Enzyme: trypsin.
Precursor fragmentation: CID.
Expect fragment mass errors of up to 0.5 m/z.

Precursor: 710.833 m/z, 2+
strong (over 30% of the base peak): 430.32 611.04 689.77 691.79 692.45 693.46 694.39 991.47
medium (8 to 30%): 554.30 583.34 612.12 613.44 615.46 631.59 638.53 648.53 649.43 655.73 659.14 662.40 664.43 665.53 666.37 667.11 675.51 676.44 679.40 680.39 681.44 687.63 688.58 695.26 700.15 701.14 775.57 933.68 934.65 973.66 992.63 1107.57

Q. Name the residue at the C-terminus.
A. K, lysine.

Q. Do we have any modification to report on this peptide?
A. Yes - propionamide on C4 and carbamidomethylation on C7.

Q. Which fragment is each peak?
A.
y4	430.32
y10 2+	554.30
y11 2+	611.04
y6	615.46
y7	775.57
y9	933.68
y9 13C	934.65
b9-H2O	973.66
b9	991.47
b9 13C	992.63
y10	1107.57

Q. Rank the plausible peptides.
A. TVLC(+71.04)GTC(+57.02)GQPADK
Reliability: strong

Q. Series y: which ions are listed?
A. y4, y6, y7, y9, y10 and y11.

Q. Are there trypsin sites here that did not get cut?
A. Missed sites: 0.